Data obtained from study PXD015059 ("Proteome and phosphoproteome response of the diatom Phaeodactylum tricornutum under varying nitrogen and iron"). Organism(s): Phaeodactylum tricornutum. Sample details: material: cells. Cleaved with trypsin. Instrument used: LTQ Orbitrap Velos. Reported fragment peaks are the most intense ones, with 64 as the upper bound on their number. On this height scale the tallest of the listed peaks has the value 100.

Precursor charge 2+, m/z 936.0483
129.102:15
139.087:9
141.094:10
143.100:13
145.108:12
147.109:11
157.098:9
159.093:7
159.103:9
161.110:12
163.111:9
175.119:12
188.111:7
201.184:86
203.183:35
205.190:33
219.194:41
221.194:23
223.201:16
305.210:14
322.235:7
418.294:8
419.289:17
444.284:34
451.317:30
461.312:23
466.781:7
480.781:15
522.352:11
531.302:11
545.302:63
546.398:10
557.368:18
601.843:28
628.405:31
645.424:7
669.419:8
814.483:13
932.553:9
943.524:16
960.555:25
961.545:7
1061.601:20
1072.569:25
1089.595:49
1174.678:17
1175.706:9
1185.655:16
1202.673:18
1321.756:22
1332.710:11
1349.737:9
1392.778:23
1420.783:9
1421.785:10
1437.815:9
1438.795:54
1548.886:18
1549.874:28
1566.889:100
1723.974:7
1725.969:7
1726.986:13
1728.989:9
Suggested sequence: [+304.2054]-RIAWEELFAK[+304.2054] [high, 99%]
Mods: an iTRAQ 8-plex tag on the N-terminus and an iTRAQ 8-plex tag on K10; Formula: C74[13C]14H139N21[15N]2O21; Theoretical neutral mass: 1870.0926 Da; Precursor error: -5.7 ppm; Matched intensity: 44%; Cleavages seen: 7 of 9; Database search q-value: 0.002; Precursor neutral mass: 1870.082 Da; Order not shown by the fragments: I2-A3, W4-E5
Fragment matches:
W immonium: 159.093
cleaved tag: 305.210
y1: 451.317
b1: 461.312
b5²⁺: 480.781
y2: 522.352
b6²⁺: 545.302
a2: 546.398
b2-NH3: 557.368
b7²⁺: 601.843
b3-NH3: 628.405
b3: 645.424
y3: 669.419
b4-NH3: 814.483
a5: 932.553
b5-NH3: 943.524
b5: 960.555
a6: 1061.601
b6-NH3: 1072.569
b6: 1089.595
a7: 1174.678
b7-NH3: 1185.655
b7: 1202.673
a8: 1321.756
b8-NH3: 1332.710
b8: 1349.737
y9-H2O: 1392.778
b9: 1420.783
b9 13C: 1421.785